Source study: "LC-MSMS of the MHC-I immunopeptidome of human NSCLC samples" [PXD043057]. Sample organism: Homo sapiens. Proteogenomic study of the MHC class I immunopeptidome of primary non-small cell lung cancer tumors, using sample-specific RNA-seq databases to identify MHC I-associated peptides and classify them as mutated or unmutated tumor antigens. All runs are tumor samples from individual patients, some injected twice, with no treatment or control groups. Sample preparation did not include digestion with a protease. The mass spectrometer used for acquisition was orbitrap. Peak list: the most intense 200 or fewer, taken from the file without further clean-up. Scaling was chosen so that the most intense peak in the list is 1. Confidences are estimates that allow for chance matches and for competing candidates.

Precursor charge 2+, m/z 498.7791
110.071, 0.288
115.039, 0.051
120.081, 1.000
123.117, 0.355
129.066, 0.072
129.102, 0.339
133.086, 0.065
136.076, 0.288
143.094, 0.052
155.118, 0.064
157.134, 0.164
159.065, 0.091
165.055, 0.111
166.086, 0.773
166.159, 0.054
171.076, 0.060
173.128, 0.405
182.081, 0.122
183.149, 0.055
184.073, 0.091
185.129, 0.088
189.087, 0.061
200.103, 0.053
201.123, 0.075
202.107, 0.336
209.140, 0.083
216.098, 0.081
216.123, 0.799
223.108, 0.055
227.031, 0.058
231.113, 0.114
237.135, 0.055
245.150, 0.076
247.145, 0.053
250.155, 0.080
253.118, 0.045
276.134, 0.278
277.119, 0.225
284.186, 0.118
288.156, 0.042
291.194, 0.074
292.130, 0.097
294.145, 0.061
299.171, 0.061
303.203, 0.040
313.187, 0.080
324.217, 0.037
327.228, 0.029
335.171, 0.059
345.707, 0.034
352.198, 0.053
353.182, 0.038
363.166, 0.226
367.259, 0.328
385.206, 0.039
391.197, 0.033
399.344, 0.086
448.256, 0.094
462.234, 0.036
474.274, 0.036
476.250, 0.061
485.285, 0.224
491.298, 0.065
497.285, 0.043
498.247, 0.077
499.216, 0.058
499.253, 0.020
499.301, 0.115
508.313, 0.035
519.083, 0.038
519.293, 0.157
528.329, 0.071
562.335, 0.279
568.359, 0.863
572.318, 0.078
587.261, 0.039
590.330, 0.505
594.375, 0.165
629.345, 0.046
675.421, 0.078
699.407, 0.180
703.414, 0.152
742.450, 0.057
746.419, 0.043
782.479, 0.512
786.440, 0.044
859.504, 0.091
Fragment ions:
| m/z | ion |
|---|---|
| 120.081 | F immonium |
| 136.076 | Y immonium |
| 166.086 | y1 |
| 200.103 | int GAA |
| 276.134 | y2-18 |
| 277.119 | y2-17 |
| 292.130 | int YGA |
| 294.145 | y2 |
| 313.187 | int AIQ |
| 363.166 | int YGAA |
| 391.197 | int VYGA |
| 448.256 | b4 |
| 491.298 | a5 |
| 519.293 | b5 |
| 562.335 | a6 |
| 572.318 | b6-18 |
| 590.330 | b6 |
| 675.421 | a7 |
| 703.414 | b7 |
Hits:
#1 KVYGAAIQF - 0.70
#2 KVYGAALQF - 0.25
These differ only by I and L, which have the same mass.